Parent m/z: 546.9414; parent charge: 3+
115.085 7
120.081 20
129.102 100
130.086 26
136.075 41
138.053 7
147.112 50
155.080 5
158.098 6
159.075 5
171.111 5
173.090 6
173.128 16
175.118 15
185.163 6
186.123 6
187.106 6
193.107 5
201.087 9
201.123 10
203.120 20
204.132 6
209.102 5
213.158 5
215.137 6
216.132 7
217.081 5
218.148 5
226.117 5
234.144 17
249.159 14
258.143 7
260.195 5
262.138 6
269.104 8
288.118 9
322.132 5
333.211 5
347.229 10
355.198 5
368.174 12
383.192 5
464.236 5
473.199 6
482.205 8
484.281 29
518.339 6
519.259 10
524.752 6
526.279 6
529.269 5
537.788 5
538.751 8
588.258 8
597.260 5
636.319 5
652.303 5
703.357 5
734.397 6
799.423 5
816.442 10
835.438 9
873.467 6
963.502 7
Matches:
#1 MVHMAPHTSSNIVSK | near certain
Modifications: none
Bonds covered: 7 of 14
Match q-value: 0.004
Measured neutral mass: 1637.802 Da
Residues the ladder does not order: M1-H3, M4-H7, S9-N11
Fragment assignments: 129.102 y1-H2O; 130.086 y1-NH3; 147.112 y1; 203.120 a2; 215.137 y4-NH3^2; 216.132 y2-H2O; 234.144 y2; 333.211 y3; 368.174 b3; 526.279 y10-H2O^2; 588.258 b11-H2O^2; 597.260 b11^2; 636.319 y12^2; 734.397 y7; 835.438 y8

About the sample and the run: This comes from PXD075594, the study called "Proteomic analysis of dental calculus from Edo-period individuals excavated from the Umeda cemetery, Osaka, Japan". Palaeoproteomic analysis of dental calculus from premodern commoners buried in an urban cemetery, used to identify dietary proteins and assess the accessibility of food items. Calculus from each individual was extracted separately, and EDTA and pellet fractions were analysed by LC-MS/MS alongside bone collagen stable isotope analysis. Calculus (<10 mg) decalcified with EDTA (Tryps-IN protocol); EDTA supernatant and washed pellet fractions digested with trypsin and Lys-C, C18 StageTip cleanup; LC-MS/MS on Orbitrap Q Exactive Plus. Sample conditions: organism: Homo sapiens; material: dental calculus (archaeological). Proteolytic enzyme: trypsin. Measured on Q Exactive Plus (HCD).